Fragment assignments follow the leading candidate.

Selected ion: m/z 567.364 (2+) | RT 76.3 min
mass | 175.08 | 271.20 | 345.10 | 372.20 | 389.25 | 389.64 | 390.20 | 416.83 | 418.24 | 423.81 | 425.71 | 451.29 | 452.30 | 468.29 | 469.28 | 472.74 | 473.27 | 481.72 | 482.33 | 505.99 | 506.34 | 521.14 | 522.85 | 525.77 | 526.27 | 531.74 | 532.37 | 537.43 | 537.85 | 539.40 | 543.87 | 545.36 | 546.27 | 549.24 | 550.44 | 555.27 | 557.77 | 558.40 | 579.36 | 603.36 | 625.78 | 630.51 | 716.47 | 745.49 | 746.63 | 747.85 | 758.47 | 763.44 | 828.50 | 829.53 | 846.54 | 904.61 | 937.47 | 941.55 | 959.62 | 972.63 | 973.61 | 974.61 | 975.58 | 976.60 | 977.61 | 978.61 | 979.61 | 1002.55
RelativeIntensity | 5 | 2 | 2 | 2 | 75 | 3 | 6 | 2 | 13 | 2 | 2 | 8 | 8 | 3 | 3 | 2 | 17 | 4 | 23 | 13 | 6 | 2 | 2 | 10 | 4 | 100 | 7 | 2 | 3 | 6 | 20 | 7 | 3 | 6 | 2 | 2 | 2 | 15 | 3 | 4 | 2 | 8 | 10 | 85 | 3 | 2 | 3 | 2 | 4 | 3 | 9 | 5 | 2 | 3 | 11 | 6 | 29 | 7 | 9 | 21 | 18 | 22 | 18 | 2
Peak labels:
175.08	y1 +R
389.25	y3 +TL
603.36	y5 +VD
716.47	y6 +I
418.24	b1 +[+304.2071]-L
630.51	b3 +IV
745.49	b4 +D
846.54	b5 +T
959.62	b6 +L
271.20	y2-NH3
372.20	y3-NH3
828.50	b5-H2O
941.55	b6-H2O
558.40	p-H2O^2+
746.63	b4 isotope
829.53	b5-H2O isotope
Possible sequences:
* [+304.2071]-LIVDTLR, probability 0.99
Modifications: a TMTpro tag on the N-terminus | Calculated mass: 1132.7140 Da | Explained intensity: 37% | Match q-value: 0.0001 | From protein: UDP-glucose 4-epimerase (KY5_0697c, A0A291Q2J6) | Protein positions: 47-53 | Neutral mass: 1132.713 Da

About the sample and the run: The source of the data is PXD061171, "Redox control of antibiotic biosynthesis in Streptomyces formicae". The material is from Streptomyces formicae. Recorded for this sample: material: whole-cell biomass; medium: SFM agar; time: 5 days growth. The sample was digested using trypsin. For these measurements the instrument was Orbitrap Eclipse and fragmentation was done by CID. Fragment m/z values are accurate only to about 0.5.